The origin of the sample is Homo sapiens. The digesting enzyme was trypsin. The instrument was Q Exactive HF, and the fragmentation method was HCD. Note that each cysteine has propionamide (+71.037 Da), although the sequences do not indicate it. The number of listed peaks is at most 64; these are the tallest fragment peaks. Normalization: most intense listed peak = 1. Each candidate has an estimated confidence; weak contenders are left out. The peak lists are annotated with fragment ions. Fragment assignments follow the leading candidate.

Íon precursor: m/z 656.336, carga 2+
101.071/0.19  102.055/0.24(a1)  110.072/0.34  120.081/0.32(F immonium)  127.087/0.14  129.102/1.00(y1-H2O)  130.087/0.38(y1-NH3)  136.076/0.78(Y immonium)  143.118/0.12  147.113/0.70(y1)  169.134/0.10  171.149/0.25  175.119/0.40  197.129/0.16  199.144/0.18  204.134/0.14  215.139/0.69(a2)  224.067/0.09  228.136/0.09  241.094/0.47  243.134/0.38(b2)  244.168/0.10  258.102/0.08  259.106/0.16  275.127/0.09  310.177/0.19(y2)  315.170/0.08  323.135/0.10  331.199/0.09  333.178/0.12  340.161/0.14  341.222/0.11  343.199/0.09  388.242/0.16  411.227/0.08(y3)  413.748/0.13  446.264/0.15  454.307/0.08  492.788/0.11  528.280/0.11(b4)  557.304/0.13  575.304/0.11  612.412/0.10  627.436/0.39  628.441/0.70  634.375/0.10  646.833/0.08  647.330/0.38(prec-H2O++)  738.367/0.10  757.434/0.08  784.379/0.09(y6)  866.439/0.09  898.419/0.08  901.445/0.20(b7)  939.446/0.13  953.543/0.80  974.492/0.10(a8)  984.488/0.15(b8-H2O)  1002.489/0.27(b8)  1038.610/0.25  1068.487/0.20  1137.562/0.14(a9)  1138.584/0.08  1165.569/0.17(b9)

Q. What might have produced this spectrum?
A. EIERPFETYK, probability 0.99

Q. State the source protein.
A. Proliferation marker protein Ki-67 (MKI67, P46013), residues 924 to 933.